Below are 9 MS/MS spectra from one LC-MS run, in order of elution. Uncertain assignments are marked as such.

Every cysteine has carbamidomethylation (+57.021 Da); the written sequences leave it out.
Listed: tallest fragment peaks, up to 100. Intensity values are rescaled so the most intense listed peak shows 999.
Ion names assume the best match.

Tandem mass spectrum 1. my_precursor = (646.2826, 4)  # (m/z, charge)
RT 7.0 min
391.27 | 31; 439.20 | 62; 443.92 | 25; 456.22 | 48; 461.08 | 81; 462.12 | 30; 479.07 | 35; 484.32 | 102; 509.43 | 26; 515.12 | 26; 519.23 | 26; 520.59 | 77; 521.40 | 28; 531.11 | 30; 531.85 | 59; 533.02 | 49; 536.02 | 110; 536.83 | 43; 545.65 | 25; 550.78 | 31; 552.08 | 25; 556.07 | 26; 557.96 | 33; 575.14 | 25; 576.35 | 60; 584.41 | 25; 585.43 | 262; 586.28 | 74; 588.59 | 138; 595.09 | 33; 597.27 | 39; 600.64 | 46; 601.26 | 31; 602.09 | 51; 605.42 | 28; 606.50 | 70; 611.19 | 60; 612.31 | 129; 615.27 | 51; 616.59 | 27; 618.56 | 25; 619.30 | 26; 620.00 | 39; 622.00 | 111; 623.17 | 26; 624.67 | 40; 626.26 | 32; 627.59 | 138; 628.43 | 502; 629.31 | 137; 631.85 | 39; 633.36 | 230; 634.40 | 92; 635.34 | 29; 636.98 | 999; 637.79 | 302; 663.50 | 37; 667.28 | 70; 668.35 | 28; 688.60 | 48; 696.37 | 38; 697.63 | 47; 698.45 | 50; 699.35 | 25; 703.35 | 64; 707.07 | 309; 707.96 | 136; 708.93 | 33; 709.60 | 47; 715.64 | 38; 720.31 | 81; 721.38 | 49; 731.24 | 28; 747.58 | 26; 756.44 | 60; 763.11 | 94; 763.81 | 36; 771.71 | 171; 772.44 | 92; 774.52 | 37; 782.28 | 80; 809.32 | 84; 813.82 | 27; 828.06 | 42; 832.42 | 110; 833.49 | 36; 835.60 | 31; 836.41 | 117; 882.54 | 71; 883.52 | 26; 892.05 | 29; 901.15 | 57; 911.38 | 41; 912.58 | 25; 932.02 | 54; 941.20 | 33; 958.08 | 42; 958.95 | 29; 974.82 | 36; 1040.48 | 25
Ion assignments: y4 519.23; y6 +GG 633.36; y7 +S 720.31; y14++ 771.71; y15++ +E 836.41; b4 439.20; b6 +PM 667.28; b7 +D 782.28; b8 +E 911.38; b9 +E 1040.48; b15+++ 588.59; y10++ or b5 536.02; y11++ or b10++ 585.43; b12++ or y13++ 707.07; y6 isotope 634.40; b6 isotope 668.35; y7 isotope 721.38
Shortlist:
#1 THVTPMDEEEN(deam)EVNHVSGGQESR (confidence 50%)
#2 THVTPMDEEENEVN(deam)HVSGGQESR (confidence 40%)
Protein: WD repeat-containing protein 48 (Wdr48, Q8BH57)
Taxon: Mus musculus

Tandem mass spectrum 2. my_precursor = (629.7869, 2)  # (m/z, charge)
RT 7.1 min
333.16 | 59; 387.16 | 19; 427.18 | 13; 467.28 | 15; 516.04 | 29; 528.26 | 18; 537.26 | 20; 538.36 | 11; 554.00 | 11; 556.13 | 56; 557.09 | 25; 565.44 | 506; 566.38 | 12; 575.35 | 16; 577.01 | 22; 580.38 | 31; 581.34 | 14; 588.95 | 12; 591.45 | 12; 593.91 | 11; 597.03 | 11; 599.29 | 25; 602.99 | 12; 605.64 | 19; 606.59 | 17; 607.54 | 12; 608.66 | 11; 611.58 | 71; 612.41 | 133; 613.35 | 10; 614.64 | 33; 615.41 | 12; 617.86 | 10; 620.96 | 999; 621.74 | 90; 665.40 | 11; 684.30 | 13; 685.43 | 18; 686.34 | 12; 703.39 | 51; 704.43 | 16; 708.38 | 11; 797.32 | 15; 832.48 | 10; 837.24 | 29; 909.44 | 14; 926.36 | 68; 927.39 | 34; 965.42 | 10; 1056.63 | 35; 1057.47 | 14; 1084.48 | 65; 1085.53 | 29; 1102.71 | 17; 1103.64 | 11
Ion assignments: y3 +SAR 333.16; y6 +QLE 703.39; b4 556.13; b7 +QLE 926.36; b9 +SA 1084.48; parent-H2O++ 620.96; b4 isotope 557.09; y6 isotope 704.43; b7 isotope 927.39; b9 isotope 1085.53
Shortlist:
#1 EFQEQLESAR with a sodium ion in place of a proton (+21.982 Da); the site is not settled (confidence 90%)
Protein: Methylcrotonoyl-CoA carboxylase subunit alpha, mitochondrial (Mccc1, Q99MR8)
Taxon: Mus musculus

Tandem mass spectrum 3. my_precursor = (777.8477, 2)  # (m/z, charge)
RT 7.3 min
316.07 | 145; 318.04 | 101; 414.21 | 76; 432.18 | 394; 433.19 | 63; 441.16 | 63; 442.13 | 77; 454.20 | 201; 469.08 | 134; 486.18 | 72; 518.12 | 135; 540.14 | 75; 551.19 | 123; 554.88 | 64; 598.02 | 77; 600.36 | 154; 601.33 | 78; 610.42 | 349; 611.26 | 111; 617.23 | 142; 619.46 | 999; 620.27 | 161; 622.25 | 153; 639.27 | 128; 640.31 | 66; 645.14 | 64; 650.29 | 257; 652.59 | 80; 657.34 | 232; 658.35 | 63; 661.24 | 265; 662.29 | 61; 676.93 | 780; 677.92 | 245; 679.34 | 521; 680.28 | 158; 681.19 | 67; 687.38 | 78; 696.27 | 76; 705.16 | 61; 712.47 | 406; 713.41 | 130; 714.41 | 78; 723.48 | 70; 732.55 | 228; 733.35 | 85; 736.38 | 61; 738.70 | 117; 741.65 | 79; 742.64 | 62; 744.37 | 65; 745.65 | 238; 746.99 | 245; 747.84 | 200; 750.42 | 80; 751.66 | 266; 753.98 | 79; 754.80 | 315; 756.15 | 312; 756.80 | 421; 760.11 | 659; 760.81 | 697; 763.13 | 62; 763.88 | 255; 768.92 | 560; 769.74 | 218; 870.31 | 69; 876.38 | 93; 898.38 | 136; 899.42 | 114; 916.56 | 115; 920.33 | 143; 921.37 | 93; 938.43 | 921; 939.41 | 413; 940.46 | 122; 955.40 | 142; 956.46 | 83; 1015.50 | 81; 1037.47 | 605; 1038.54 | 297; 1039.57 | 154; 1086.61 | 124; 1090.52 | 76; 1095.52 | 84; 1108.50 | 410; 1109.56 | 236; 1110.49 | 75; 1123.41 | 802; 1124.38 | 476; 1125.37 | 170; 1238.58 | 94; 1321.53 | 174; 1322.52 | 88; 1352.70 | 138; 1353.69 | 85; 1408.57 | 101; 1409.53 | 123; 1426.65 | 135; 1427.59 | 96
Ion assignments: y4 432.18; y6 +PA 600.36; y7 +G 657.34; y8 +V 756.15; y9 +C 916.56; y10 +V 1015.50; y11 +A 1086.61; y12++ +E(na) 619.46; y13 +D 1352.70; y13++ 676.93; y14++ +A 712.47; b3 +MAD 318.04; b4 +E(na) 469.08; b5 +A 540.14; b6 +V 639.27; b8 +CV 898.38; b9 +G 955.40; b11 +PA 1123.41; b13 +PT 1321.53; b14 +S 1408.57; y4-H2O 414.21; y5-NH3 486.18; a4 441.16; a8 870.31; parent-H2O++ 768.92; y4 isotope 433.19; y6 isotope 601.33; y7 isotope 658.35; b9 isotope 956.46; b11 isotope 1124.38; b13 isotope 1322.52; y13 isotope 1353.69
Shortlist:
#1 MADEAVCVGPAPTSK plus a sodium ion in place of a proton (+21.982 Da), site not determined (confidence 90%)
Protein: Propionyl-CoA carboxylase alpha chain, mitochondrial (Pcca, Q91ZA3)
Taxon: Mus musculus

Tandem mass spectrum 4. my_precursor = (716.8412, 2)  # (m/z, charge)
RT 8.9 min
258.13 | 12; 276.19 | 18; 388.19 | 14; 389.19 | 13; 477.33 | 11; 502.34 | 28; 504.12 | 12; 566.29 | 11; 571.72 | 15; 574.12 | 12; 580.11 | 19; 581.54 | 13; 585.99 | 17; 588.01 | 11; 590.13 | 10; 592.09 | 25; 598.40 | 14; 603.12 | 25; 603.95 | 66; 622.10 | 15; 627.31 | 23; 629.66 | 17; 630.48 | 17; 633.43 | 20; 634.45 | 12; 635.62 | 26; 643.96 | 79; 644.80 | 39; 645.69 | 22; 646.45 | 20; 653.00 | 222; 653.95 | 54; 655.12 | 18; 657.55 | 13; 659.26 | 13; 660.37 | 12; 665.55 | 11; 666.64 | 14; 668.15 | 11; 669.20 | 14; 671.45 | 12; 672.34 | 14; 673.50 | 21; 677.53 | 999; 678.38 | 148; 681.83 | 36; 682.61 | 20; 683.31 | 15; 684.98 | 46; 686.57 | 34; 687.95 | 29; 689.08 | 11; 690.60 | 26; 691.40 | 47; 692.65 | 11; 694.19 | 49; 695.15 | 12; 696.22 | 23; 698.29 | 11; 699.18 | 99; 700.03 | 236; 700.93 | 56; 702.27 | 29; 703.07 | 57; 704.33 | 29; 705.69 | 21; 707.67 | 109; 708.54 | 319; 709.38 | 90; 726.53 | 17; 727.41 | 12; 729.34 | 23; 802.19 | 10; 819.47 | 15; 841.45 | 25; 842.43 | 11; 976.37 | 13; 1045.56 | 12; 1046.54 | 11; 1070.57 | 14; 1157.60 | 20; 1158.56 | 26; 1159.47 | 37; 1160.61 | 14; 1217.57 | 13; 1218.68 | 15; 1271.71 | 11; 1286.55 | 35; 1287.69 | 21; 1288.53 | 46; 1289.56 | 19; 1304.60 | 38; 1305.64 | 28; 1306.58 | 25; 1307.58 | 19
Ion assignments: y4 502.34; y5 +M 633.43; y6 +A 704.33; y7 +D(na) 841.45; y11 1304.60; y11++ 653.00; b5 592.09; b6 +D(na) 729.34; b10 1157.60; parent-H2O++ 707.67; y7 isotope 842.43; y11 isotope 1305.64
Shortlist:
#1 KSFNDDAMLIEK + a sodium ion in place of a proton (+21.982 Da) (site open) (confidence 90%)
Protein: Methylcrotonoyl-CoA carboxylase subunit alpha, mitochondrial (Mccc1, Q99MR8)
Taxon: Mus musculus

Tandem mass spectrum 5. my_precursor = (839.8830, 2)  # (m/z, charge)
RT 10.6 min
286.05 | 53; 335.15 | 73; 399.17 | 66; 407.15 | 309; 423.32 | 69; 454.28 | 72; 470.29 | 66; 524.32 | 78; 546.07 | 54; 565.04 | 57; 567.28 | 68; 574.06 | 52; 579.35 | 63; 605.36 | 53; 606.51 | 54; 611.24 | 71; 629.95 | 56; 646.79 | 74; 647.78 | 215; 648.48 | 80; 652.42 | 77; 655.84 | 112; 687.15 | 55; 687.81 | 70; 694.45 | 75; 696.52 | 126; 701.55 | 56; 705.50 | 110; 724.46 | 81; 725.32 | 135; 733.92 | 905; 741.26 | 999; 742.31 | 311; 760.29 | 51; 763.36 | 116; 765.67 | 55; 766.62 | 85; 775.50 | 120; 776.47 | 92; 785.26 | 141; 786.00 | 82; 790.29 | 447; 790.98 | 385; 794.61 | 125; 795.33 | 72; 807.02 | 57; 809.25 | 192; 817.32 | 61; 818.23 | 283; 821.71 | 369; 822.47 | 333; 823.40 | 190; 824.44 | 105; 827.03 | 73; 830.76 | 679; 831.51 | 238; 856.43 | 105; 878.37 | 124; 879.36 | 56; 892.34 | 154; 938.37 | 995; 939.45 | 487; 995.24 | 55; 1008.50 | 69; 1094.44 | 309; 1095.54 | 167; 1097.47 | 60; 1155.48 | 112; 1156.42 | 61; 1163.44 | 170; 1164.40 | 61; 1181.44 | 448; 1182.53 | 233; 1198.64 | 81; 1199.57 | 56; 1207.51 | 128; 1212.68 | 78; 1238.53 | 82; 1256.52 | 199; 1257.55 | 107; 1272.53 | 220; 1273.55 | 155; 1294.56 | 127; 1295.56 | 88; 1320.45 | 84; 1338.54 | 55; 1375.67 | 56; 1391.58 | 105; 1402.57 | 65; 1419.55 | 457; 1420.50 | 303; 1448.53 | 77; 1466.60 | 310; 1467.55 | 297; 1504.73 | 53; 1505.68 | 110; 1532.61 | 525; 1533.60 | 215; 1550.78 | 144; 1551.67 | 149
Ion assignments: y3 +YLK 423.32; y4 +T 524.32; y6 +GC 741.26; y7 +D 856.43; y9 +SE(na) 1094.44; y10 +S 1181.44; y11 +L 1294.56; y11++ 647.78; y12++ +D 705.50; y13 +G 1466.60; y13++ 733.92; y14++ +L 790.29; b8 823.40; b9 +D 938.37; b11 +GC 1155.48; b12 +T 1256.52; b13 +Y 1419.55; b14 +L 1532.61; y10-H2O 1163.44; y13-H2O 1448.53; b6-H2O 567.28; b12-H2O 1238.53; b13-NH3 1402.57; a5 470.29; a8 795.33; a14 1504.73; y12-H2O or a13 1391.58; parent-H2O++ 830.76; y6 isotope 742.31; b8 isotope 824.44; b9 isotope 939.45; y9 isotope 1095.54; b11 isotope 1156.42; y10 isotope 1182.53; b12 isotope 1257.55; y11 isotope 1295.56; b13 isotope 1420.50; y13 isotope 1467.55; b14 isotope 1533.60
Shortlist:
#1 VLGDLSSEDGCTYLK, carrying a sodium ion in place of a proton (+21.982 Da) at an undetermined site (confidence 90%)
Protein: Methylcrotonoyl-CoA carboxylase subunit alpha, mitochondrial (Mccc1, Q99MR8)
Taxon: Mus musculus

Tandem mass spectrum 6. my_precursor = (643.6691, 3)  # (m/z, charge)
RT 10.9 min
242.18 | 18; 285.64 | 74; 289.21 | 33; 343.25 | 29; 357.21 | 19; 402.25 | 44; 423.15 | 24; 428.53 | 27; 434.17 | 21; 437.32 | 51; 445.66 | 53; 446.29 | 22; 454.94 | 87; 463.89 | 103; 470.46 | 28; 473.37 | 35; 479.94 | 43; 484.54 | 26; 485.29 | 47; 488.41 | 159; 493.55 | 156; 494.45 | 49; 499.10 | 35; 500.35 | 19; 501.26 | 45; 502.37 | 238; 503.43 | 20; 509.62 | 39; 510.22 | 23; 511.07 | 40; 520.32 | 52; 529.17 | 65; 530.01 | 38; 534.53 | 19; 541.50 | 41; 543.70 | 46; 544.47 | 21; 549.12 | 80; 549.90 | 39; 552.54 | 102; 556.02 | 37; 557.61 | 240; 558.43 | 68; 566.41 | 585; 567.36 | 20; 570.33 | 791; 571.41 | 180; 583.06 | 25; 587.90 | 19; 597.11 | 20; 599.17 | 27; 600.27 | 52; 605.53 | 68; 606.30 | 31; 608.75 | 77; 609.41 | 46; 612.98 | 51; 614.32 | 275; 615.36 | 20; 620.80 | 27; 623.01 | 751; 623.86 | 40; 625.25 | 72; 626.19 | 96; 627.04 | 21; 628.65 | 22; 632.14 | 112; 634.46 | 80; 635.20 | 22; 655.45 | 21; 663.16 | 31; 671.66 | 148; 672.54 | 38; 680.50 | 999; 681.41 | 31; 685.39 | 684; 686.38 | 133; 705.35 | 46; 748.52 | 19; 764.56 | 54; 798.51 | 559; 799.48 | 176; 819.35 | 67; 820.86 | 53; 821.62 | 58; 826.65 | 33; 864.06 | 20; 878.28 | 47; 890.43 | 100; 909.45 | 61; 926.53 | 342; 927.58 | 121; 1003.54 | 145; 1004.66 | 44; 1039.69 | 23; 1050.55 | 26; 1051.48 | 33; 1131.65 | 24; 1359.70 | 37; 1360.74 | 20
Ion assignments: y2 +NR 289.21; y3 +L 402.25; y4 +A 473.37; y5 +P 570.33; y6 +D 685.39; y7 +L 798.51; y8 +Q 926.53; y8++ 463.89; y9 +L 1039.69; y9++ 520.32; y10++ +A 556.02; y11++ +N 612.98; y15++ 826.65; b3 +YNR 434.17; b4 +N(deam) 549.12; b6 +GV 705.35; b7 +N 819.35; b8 +A 890.43; b9 +L 1003.54; b9++ 502.37; b10 +Q 1131.65; b10++ 566.41; b11++ +L 623.01; b12 +D 1359.70; b12++ 680.50; b14++ +PA 764.56; y8-H2O++ 454.94; b9-H2O++ 493.55; b10-H2O++ or b10-NH3++ 557.61; b11-NH3++ or b11-H2O++ 614.32; b12-H2O++ or b12-NH3++ 671.66; y5 isotope 571.41; y6 isotope 686.38; y7 isotope 799.48; y8 isotope 927.58; b9 isotope 1004.66; b12 isotope 1360.74
Shortlist:
#1 YNRN(deam)GVNALQLDPALNR (confidence 95%)
PTMs: deamidation on N4
Formula: C82H133N27O27
Theoretical neutral mass: 1927.9864 Da
Precursor error: -0.5 ppm
Protein: WD repeat-containing protein 48 (Wdr48, Q8BH57)
Taxon: Mus musculus

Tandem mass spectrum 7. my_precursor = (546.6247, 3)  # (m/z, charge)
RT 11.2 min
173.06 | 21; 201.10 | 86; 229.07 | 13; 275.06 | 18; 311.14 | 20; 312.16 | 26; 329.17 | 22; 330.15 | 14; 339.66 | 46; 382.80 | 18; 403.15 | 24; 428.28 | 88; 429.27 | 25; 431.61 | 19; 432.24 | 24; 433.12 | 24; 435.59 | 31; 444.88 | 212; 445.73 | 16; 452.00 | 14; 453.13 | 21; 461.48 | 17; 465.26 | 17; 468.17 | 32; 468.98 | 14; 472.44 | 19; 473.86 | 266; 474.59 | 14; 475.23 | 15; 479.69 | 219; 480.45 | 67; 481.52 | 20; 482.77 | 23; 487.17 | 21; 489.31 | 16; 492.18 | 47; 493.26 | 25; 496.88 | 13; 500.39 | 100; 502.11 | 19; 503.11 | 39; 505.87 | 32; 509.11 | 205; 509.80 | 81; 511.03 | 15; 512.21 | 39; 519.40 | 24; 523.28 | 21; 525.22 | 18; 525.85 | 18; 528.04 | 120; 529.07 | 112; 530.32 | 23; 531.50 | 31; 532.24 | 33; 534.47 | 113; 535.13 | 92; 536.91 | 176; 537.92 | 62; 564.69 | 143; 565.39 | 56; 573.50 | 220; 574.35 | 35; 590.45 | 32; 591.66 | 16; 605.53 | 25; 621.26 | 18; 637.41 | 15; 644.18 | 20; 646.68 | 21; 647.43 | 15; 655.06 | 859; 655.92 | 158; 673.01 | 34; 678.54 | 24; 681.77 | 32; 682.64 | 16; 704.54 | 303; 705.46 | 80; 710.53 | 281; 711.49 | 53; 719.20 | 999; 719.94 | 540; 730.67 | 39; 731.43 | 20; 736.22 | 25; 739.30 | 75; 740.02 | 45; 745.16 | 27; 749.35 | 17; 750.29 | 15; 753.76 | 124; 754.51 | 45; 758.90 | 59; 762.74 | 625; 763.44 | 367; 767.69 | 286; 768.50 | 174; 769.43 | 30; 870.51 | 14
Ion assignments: y4 428.28; y6 +HL 678.54; y8++ +PI 444.88; y10++ +QE 573.50; y11++ +Y 655.06; y12++ +Q(deam) 719.20; y13++ +S 762.74; b2 +LS 201.10; y9-H2O++ 500.39; y12-H2O++ 710.53; b3-H2O 312.16; y13+++ or y9++ 509.11; y4 isotope 429.27
Shortlist:
#1 LSQ(deam)YQEPIHLPGVR (confidence 55%)
#2 LSQYQ(deam)EPIHLPGVR (confidence 40%)
Protein: Propionyl-CoA carboxylase alpha chain, mitochondrial (Pcca, Q91ZA3)
Taxon: Mus musculus

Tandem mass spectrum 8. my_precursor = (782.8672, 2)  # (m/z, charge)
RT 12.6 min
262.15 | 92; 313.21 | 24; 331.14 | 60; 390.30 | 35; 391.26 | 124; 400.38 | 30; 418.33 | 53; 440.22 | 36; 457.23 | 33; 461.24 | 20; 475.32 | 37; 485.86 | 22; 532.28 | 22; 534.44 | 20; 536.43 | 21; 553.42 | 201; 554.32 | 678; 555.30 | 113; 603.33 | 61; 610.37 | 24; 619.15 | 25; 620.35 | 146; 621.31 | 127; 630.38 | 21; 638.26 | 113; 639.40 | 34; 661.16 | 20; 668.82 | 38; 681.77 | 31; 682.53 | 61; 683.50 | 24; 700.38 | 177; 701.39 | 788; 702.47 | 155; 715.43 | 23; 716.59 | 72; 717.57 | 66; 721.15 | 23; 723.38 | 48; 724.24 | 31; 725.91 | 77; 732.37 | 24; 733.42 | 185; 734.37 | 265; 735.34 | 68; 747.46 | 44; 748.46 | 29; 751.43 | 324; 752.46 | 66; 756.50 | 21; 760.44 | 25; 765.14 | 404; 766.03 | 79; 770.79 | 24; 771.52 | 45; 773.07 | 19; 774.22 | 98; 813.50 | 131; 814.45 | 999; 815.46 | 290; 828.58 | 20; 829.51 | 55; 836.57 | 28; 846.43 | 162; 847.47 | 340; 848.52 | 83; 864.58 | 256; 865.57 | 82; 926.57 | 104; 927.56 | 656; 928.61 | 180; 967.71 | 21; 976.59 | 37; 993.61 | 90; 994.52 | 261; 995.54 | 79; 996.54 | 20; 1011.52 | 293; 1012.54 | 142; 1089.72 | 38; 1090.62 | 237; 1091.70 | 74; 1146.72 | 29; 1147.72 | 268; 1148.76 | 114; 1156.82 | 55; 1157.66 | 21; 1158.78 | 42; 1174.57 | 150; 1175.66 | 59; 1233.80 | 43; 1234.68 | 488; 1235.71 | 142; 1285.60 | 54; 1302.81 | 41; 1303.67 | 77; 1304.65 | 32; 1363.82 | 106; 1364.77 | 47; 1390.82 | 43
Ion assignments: y2 +SR 262.15; y3 +Q(deam) 391.26; y4 +Y 554.32; y5 +F 701.39; y6 +L 814.45; y7 +I 927.56; y8 +Y 1090.62; y9 +G 1147.72; y10 +S 1234.68; y11 +E 1363.82; y11++ 682.53; y12++ +S 725.91; b3 +NSE 331.14; b4 +S 418.33; b5 +G 475.32; b6 +Y 638.26; b7 +I 751.43; b8 +L 864.58; b9 +F 1011.52; b10 +Y 1174.57; b11 +Q(deam) 1303.67; b12 +S 1390.82; b3-H2O 313.21; b5-H2O 457.23; b6-H2O 620.35; b7-H2O 733.42; b7-NH3 734.37; b8-H2O 846.43; b8-NH3 847.47; b9-H2O 993.61; b9-NH3 994.52; b11-H2O 1285.60; a4 390.30; a7 723.38; parent-H2O++ 774.22; y4 isotope 555.30; b6 isotope 639.40; y5 isotope 702.47; b7-NH3 isotope 735.34; b7 isotope 752.46; y6 isotope 815.46; b8-NH3 isotope 848.52; b8 isotope 865.57; y7 isotope 928.61; b9-NH3 isotope 995.54; b9 isotope 1012.54; y8 isotope 1091.70; y9 isotope 1148.76; b10 isotope 1175.66; y10 isotope 1235.71; b11 isotope 1304.65; y11 isotope 1364.77
Shortlist:
#1 NSESGYILFYQ(deam)SR (confidence 98%)
PTMs: deamidation on Q11
Formula: C70H101N17O24
Theoretical neutral mass: 1563.7205 Da
Precursor error: -0.4 ppm

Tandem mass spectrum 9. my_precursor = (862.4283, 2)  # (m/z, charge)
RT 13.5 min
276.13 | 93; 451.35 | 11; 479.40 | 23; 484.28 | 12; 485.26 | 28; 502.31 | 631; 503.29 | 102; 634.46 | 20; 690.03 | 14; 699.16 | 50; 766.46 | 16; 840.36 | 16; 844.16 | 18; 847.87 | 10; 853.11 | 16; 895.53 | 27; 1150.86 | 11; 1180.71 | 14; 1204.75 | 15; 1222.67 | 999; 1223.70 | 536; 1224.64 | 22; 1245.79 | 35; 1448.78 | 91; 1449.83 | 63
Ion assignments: y2 +TR 276.13; y4 +PE 502.31; y11 1245.79; y12++ +E(na) 699.16; b4 479.40; b11 1222.67; b13 +PE 1448.78; y4-NH3 485.26; b11-H2O 1204.75; y4 isotope 503.29; b11 isotope 1223.70; b13 isotope 1449.83
Shortlist:
#1 VVEEAPSIFLDPETR with a sodium ion in place of a proton (+21.982 Da) (unlocalised) (confidence 40%)

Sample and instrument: The sample was obtained from Mus musculus. Recorded for this sample: strain: Neuro2a; material: cells; treatment: biotin; extract: streptavidin pull-down, SDS-PAGE gel slice, in-gel trypsin digest; method: nanoLC C18, LTQ-Orbitrap Velos Pro, data-dependent CID. The proteins were cleaved with trypsin. The fragment scans are low resolution (about ±0.5 m/z).